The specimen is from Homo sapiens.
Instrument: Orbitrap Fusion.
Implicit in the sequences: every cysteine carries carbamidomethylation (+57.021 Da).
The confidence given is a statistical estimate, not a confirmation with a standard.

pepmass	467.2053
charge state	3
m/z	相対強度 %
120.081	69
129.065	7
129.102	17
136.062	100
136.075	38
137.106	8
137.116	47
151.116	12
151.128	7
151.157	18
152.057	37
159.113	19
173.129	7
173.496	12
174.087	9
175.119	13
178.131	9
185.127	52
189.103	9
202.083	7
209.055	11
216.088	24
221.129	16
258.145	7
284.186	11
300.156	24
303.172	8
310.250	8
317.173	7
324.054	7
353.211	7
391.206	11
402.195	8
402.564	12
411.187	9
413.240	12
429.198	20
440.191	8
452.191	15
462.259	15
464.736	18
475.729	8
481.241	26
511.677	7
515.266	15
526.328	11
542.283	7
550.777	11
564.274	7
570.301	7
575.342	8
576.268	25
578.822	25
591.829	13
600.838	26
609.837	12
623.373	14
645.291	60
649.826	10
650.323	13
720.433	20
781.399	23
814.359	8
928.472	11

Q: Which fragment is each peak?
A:
Imm-F: 120.081
a2: 174.087
y1: 185.127
b2: 202.083
y2: 300.156
y6-H3PO4^2: 391.206
y3-H2O: 411.187
y3: 429.198
y6^2: 440.191
y7-H3PO4^2: 464.736
y8-H3PO4^2: 515.266
y9-H3PO4^2: 550.777
y4: 576.268
y5-H3PO4: 645.291
y6-H3PO4: 781.399
y7-H3PO4: 928.472

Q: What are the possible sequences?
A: NSATFK(+8.01)S(+79.97)FEDR(+10.01) [99%]